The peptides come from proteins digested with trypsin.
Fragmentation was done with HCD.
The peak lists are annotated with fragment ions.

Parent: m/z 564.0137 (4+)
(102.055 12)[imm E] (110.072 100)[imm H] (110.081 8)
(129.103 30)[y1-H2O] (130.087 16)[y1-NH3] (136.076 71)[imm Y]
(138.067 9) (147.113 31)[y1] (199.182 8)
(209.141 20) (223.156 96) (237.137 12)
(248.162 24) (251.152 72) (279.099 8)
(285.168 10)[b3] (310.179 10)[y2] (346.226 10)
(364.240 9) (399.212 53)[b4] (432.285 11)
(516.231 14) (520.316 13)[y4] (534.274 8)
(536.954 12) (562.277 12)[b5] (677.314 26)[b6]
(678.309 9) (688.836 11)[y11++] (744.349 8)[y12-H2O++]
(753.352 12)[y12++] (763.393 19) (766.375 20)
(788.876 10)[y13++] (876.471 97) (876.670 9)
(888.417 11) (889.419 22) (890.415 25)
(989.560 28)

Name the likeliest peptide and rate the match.
RGANYDAEEMTHDDKPLYK
Estimated confidence: almost certain, 99%
Likely also present: HIISEDALTK (2+, m/z 563.81): y2 248.162, b2 251.152, y4 432.285, b7 766.375, y8 876.471, y9 989.560